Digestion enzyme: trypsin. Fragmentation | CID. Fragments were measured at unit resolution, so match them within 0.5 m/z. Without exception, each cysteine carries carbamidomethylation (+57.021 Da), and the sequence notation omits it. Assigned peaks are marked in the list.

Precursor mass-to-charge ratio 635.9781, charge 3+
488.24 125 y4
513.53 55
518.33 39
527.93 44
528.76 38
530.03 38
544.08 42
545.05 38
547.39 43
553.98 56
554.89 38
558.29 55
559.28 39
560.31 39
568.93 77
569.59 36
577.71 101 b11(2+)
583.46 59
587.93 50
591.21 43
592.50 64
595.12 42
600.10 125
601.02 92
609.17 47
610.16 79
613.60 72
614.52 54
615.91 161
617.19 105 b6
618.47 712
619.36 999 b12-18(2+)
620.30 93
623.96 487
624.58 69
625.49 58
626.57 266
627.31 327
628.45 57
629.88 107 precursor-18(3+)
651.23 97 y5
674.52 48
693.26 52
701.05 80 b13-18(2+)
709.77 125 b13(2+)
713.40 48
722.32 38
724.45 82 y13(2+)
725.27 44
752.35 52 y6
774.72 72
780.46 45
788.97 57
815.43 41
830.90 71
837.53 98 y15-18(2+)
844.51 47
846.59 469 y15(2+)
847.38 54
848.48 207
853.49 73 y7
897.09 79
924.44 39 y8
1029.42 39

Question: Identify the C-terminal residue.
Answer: Arginine (R)

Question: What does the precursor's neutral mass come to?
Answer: By the relation M = (m/z − 1.00728) × 3, M is 1904.912 Da.

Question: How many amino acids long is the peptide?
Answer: Residues: 17.

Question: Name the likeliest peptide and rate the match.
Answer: LTDEASDHIATTYAELR
Reliability: firm

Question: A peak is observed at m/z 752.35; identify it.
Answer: The peak at m/z 752.35 is y6: the last 6 residues (TYAELR), charge 1+.

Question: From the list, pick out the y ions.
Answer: y4, y5, y6, y7, y8, y13 and y15.

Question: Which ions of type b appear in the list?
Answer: b6, b11 and b13.

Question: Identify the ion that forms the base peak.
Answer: m/z 619.36 is assigned as b12-18(2+), that is, the first 12 residues (LTDEASDHIATT), charge 2+ after loss of water.